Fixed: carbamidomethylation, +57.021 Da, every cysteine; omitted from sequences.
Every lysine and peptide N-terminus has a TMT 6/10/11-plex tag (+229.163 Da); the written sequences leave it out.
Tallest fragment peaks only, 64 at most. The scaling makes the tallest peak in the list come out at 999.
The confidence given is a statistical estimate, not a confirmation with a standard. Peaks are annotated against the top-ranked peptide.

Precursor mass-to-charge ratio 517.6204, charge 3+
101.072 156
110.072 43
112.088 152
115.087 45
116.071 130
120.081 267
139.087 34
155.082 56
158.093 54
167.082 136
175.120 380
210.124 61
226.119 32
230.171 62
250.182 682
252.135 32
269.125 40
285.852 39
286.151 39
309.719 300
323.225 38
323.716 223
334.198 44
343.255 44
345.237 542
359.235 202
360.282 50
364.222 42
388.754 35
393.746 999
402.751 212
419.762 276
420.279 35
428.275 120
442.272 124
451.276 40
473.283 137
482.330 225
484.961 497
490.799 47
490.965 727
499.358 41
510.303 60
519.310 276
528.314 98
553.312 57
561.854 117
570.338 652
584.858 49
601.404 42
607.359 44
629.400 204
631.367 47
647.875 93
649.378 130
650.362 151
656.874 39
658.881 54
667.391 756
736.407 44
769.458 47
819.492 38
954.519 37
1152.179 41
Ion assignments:
- 175.120: y1 +R
- 473.283: y4 +GLQ
- 570.338: y5 +P
- 667.391: y6 +P
- 334.198: y6 2+
- 343.255: b1 +L
- 499.358: b2 +R
- 250.182: b2 2+
- 323.716: b3 2+ +F
- 359.235: b4 2+ +A
- 158.093: y1-NH3
- 286.151: y2-NH3
- 553.312: y5-NH3
- 650.362: y6-NH3
- 736.407: y7-H3PO4
- 954.519: y9-H3PO4
- 482.330: b2-NH3
- 629.400: b3-NH3
- 393.746: b5-H3PO4 2+
- 442.272: b6-H3PO4 2+
- 490.799: b7-H3PO4 2+
- 519.310: b8-H3PO4 2+
- 484.961: p-H3PO4 3+
- 155.082: internal PG
- 252.135: internal PPG
- 101.072: Imm-Q
- 112.088: Imm-R-NH3
- 120.081: Imm-F
- 230.171: intact tag
Leading candidate: LRFAS(ph)PPGLQR [very strong]
Formula: C64[13C]4H113N19[15N]O19P; Mass error: +3.9 ppm; Share of listed intensity explained: 63%; Bond coverage: 8 of 10; Observed mass: 1549.839 Da

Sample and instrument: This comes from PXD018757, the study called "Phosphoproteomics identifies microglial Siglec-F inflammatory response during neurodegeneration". Sample source (organism): Mus musculus. Sample conditions: method: TMT labelled, phosphopeptide enrichment, LC-MS/MS. Enzymatic digestion was performed using trypsin. Dissociation method: HCD.